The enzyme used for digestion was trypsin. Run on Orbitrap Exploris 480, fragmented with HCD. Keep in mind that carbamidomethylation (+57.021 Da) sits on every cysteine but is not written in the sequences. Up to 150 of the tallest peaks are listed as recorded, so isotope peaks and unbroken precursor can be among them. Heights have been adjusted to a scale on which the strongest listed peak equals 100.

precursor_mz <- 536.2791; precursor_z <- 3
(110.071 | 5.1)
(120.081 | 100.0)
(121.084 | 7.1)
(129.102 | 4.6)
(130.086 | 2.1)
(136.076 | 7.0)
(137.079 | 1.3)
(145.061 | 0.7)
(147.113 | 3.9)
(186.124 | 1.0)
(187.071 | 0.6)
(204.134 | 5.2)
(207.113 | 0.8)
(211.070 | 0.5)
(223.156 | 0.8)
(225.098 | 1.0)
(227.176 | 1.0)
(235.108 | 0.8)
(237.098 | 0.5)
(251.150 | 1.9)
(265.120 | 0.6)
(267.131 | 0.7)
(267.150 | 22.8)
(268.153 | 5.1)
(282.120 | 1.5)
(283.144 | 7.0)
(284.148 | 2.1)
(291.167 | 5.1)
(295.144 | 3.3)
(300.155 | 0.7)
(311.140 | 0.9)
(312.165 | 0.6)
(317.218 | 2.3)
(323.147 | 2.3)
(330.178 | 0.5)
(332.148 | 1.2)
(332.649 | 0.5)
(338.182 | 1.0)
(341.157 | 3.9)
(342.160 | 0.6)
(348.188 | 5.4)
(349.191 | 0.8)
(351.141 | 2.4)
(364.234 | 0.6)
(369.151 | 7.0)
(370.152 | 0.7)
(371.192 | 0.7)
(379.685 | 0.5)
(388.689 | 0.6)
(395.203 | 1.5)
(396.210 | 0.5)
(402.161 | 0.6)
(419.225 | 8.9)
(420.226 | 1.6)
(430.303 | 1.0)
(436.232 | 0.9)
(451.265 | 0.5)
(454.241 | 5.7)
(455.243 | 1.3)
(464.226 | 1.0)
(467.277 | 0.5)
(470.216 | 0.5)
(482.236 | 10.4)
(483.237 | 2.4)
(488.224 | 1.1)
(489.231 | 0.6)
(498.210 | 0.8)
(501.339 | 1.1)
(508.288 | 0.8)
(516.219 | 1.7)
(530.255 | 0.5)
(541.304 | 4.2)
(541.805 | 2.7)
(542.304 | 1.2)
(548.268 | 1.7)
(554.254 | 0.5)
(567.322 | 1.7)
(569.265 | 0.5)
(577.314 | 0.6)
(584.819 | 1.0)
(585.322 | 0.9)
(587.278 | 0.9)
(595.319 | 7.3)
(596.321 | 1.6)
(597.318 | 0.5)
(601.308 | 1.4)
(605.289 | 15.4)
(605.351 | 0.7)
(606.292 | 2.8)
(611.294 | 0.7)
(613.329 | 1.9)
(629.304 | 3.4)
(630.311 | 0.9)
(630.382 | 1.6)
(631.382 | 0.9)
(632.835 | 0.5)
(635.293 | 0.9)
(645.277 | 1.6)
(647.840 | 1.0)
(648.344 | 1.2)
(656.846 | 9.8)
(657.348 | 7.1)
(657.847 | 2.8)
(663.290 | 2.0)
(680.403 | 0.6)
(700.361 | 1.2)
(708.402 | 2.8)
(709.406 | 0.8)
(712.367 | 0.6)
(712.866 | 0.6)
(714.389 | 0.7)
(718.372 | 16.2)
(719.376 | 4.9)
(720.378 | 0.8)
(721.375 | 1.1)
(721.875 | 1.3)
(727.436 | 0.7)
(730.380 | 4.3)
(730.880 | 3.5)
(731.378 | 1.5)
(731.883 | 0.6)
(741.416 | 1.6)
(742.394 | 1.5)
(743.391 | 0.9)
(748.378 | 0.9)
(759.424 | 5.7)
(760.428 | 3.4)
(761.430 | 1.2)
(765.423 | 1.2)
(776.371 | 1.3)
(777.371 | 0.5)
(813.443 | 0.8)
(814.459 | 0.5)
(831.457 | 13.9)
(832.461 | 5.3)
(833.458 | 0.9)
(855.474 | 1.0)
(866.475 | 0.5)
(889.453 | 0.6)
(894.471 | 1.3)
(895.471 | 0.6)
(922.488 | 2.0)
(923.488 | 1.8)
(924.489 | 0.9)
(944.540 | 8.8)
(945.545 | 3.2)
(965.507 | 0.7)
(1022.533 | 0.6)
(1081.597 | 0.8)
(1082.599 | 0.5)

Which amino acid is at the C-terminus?
The residue is lysine (K).

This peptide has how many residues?
Number of residues: 16.

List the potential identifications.
* FFSGSHLILGEAGSGK 99%

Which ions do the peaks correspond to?
110.071 = immonium H, 120.081 = immonium F, 121.084 = immonium F isotope, 129.102 = y1-H2O, 130.086 = y1-NH3, 145.061 = internal SG, 147.113 = y1, 186.124 = y2-H2O, 187.071 = internal GE, 204.134 = y2, 207.113 = internal FS-CO, 223.156 = internal HL-CO, 225.098 = internal SH, 227.176 = internal LI, 235.108 = internal FS, 251.150 = internal HL, 267.150 = a2, 268.153 = a2 isotope, 282.120 = internal GSH, 291.167 = y3, 295.144 = b2, 300.155 = internal LGE, 323.147 = b6-H2O^2, 330.178 = y4-H2O, 332.148 = b6^2, 332.649 = b6^2 isotope, 338.182 = internal SHL, 348.188 = y4, 349.191 = y4 isotope, 364.234 = internal HLI, 369.151 = internal SGSH, 370.152 = internal SGSH isotope, 371.192 = internal LGEA, 379.685 = b7-H2O^2, 388.689 = b7^2, 395.203 = internal GSHL, 396.210 = internal GSHL isotope, 419.225 = y5, 420.226 = y5 isotope, 451.265 = internal SHLI, 530.255 = y6-H2O, 541.304 = y11^2, 541.805 = y11^2 isotope, 542.304 = y11^2 2nd isotope, 548.268 = y6, 584.819 = y12^2, 585.322 = y12^2 isotope, 587.278 = y7-H2O, 605.289 = y7, 606.292 = y7 isotope, 613.329 = y13^2, 635.293 = a6, 645.277 = b6-H2O, 647.840 = y14-H2O^2, 648.344 = y14-H2O^2 isotope, 656.846 = y14^2, 657.348 = y14^2 isotope, 657.847 = y14^2 2nd isotope, 663.290 = b6, 700.361 = y8-H2O, 718.372 = y8, 719.376 = y8 isotope, 720.378 = y8 2nd isotope, 721.375 = y15-H2O^2, 721.875 = y15-H2O^2 isotope, 730.380 = y15^2, 730.880 = y15^2 isotope, 731.378 = y15^2 2nd isotope, 731.883 = y15^2 3rd isotope, 748.378 = a7, 776.371 = b7, 777.371 = b7 isotope, 813.443 = y9-H2O, 831.457 = y9, 832.461 = y9 isotope, 833.458 = y9 2nd isotope, 889.453 = b8, 944.540 = y10, 945.545 = y10 isotope, 1081.597 = y11, 1082.599 = y11 isotope
Further peaks fit a co-eluting peptide: FYEEALGLK [z=2] - 311.140 = b2, 317.218 = y3, 430.303 = y4, 501.339 = y5, 630.382 = y6, 759.424 = y7, 922.488 = y8